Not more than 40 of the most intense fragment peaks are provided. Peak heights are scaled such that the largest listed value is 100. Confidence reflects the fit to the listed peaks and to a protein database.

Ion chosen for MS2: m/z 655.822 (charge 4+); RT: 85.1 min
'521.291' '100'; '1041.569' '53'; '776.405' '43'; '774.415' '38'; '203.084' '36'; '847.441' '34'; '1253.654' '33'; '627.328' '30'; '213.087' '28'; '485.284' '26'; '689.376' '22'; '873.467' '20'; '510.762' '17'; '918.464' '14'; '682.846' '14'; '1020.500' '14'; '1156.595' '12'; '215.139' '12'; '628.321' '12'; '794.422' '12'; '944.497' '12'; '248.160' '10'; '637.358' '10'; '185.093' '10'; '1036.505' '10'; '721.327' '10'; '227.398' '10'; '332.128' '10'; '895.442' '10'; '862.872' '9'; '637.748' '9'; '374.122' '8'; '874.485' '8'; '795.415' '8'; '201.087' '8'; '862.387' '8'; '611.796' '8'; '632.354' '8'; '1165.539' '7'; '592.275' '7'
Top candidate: MAETTLKENGYEPDPAVHEIFTK
Confidence: 90%
Also possible: -
Calculated mass: 2619.2527 Da | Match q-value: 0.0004 | Measured neutral mass: 2619.259 Da
What each peak is: 248.160 (y2+) | 637.358 (y5+) | 774.415 (y6+) | 873.467 (y7+) | 1041.569 (y9+) | 521.291 (y9++) | 1156.595 (y10+) | 1253.654 (y11+) | 627.328 (y11++) | 203.084 (b2+) | 332.128 (b3+) | 682.846 (y12-H2O++) | 185.093 (internal PD-CO) | 201.087 (internal AE) | 213.087 (internal PD) | 215.139 (internal TL)

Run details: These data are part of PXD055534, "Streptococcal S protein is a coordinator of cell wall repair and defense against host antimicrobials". Sample species: Streptococcus pneumoniae D39. Conditions of this sample: strain: D39; material: cell lysate; medium: C+Y medium; time: exponential phase (OD600 0.2); extract: GFP-Trap pull-down. Protein digestion was performed with trypsin. The instrument in this experiment was Orbitrap Exploris 480.